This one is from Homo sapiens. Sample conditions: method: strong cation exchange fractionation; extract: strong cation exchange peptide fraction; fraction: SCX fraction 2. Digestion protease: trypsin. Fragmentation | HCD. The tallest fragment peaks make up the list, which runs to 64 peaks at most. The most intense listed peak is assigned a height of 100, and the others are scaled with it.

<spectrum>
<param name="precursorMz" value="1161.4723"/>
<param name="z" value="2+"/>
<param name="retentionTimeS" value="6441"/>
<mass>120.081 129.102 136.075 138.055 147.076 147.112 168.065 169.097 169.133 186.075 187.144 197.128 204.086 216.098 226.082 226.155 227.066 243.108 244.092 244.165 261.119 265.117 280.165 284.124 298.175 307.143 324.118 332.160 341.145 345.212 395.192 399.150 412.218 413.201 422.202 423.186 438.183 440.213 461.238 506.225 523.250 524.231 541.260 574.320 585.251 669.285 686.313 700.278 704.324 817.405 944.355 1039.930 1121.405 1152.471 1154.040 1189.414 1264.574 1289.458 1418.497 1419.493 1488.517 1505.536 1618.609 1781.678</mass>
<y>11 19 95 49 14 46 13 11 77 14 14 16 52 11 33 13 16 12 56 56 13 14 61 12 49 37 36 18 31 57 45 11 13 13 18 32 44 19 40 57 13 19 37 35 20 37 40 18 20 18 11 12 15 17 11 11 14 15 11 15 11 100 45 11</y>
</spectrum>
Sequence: QDPVTYISETDEEDDFMC[Carbamidomethyl]K
Match confidence: 99%
Mods: carbamidomethylation on C18; Formula: C97H144N22O40S2; Calculated monoisotopic mass: 2320.9352 Da; Error: -2.2 ppm; Share of listed intensity explained: 69%; From protein: Replication factor C subunit 1 (RFC1, P35251); Location: 101-119; Organism: Homo sapiens; Observed mass: 2320.930 Da
Explained peaks:
1505.536,y12
136.075,immonium Y
169.133,PV-CO internal
280.165,PVT-H2O internal
244.092,b2
298.175,PVT internal
147.112,y1
1618.609,y13
438.183,y3
686.313,b6-H2O
461.238,PVTY internal
541.260,b5
307.143,y2
324.118,b3-NH3
574.320,PVTYI internal
226.082,b2-H2O
423.186,b4-NH3
341.145,b3
704.324,b6
585.251,y4
440.213,b4
524.231,b5-NH3
129.102,y1-H2O
700.278,y5
817.405,b7
422.202,b4-H2O
1152.471,prec-H2O 2+
197.128,PV internal
227.066,b2-NH3
1419.493,y11 iso1
1289.458,y10
265.117,TY internal
412.218,a4
523.250,b5-H2O
413.201,DPVT internal
1039.930,y17 2+
120.081,immonium F
216.098,a2
1418.497,y11
1781.678,y14
1488.517,y12-NH3